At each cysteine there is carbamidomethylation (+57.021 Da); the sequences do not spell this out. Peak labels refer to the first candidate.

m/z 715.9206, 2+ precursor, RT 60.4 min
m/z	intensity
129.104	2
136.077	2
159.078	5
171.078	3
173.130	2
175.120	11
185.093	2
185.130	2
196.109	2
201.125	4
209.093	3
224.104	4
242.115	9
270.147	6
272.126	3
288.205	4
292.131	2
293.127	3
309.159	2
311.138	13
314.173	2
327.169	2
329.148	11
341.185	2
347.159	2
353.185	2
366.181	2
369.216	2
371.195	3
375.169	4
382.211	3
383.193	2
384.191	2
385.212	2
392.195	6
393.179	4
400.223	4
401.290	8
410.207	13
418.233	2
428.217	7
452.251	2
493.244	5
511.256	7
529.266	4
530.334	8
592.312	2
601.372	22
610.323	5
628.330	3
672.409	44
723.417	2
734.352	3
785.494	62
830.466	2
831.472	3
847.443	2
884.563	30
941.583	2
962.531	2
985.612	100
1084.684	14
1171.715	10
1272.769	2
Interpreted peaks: b2 at 159.078; internal VT-CO at 173.130; y1 at 175.120; internal LA at 185.130; internal VT at 201.125; b3-H2O at 242.115; internal AAE at 272.126; y2 at 288.205; internal AEL at 314.173; b4-H2O at 329.148; b4 at 347.159; internal LAAE at 385.212; y3 at 401.290; b5-H2O at 428.217; b6-H2O at 529.266; y4 at 530.334; y5 at 601.372; b7-H2O at 628.330; y6 at 672.409; y7 at 785.494; b9 at 830.466; y8 at 884.563; y9 at 985.612; y10 at 1084.684; y11 at 1171.715; y12 at 1272.769
Ranking:
1) GTTSVTVLAAELLR (high)
Mods: none; Elemental formula: C62H111N17O21; Calculated mass: 1429.8140 Da; Mass error: +8.8 ppm; Share of listed intensity explained: 73%; Order not fixed by the main ion series: G1-T2

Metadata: This one is from Homo sapiens. Fragmentation = HCD.